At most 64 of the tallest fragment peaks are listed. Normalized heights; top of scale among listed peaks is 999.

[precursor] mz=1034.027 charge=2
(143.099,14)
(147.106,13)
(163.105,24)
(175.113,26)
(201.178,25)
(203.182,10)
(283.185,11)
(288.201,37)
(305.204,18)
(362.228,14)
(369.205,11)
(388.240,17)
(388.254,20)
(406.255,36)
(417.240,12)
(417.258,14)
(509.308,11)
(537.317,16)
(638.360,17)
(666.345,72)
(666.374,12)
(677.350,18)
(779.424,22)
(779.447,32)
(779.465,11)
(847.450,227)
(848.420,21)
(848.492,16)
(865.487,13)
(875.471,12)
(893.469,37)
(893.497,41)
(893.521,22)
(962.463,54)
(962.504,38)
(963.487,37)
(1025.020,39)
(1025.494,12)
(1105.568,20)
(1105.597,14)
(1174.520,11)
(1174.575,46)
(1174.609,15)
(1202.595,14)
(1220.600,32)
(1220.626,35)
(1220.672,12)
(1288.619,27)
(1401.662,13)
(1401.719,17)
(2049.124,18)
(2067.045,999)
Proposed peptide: [+304.2054]-TMEINPDN[+0.9840]GIMEELR
Reliability: 35%
Fragment assignments:
* 288.201 = y2
* 406.255 = b1
* 417.240 = y3
* 509.308 = a2
* 638.360 = a3
* 666.345 = b3
* 779.424 = b4
* 847.450 = y7
* 875.471 = b5-H2O
* 893.469 = b5
* 962.463 = y8
* 1025.020 = prec-H2O²⁺
* 1025.494 = prec-NH3²⁺
* 1105.568 = b7
* 1174.520 = y10
* 1220.600 = b8
* 1401.662 = y12

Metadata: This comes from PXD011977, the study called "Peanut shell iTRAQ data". Derived from Arachis hypogaea. Conditions of this sample: run type: fraction series; material: shell; extract: high-pH reversed-phase peptide fraction; itraq channels: mixed treatment conditions. Enzymatic digestion was performed using trypsin. Measurements were performed with TripleTOF 5600 as the instrument.